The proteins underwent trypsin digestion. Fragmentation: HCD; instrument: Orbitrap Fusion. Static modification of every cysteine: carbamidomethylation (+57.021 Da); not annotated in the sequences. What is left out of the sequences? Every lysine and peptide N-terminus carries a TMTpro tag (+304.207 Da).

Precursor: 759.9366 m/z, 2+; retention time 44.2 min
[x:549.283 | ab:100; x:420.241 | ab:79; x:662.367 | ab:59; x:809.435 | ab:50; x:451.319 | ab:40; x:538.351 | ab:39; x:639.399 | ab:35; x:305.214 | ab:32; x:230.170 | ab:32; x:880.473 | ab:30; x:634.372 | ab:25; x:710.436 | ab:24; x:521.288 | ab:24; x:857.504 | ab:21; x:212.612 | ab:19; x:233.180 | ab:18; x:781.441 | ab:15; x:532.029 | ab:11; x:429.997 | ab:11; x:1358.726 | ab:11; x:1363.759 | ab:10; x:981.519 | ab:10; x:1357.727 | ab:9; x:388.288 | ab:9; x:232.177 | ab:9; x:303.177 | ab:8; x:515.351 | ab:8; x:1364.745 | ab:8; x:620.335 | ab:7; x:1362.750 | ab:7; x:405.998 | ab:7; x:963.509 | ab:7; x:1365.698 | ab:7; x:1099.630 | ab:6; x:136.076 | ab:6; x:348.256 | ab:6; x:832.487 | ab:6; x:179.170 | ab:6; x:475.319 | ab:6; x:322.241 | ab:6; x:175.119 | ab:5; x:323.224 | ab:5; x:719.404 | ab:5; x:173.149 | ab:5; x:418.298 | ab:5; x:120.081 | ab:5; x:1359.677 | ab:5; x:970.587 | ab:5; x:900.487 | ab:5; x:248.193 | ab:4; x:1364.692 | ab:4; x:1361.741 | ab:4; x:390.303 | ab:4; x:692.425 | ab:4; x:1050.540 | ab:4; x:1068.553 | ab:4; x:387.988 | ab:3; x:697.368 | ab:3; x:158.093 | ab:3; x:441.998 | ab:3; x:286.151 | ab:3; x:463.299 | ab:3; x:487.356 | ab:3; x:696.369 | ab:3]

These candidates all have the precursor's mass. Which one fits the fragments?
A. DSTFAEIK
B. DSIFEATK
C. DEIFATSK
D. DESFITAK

Best fit: C
Matched b and y ions: 4 for A, 4 for B, 14 for C and 6 for D.

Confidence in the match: confident
Peak assignments: {"y(1)": 451.319, "y(2)": 538.351, "y(3)": 639.399, "y(4)": 710.436, "y(5)": 857.504, "y(6)": 970.587, "y(7)": 1099.630, "b(1)": 420.241, "b(2)": 549.283, "b(3)": 662.367, "b(4)": 809.435, "b(5)": 880.473, "b(6)": 981.519, "b(7)": 1068.553, "y(4)-18": 692.425, "b(6)-18": 963.509, "b(7)-18": 1050.540, "a(2)": 521.288, "a(3)": 634.372, "a(4)": 781.441, "imm. F": 120.081, "whole tag": 305.214}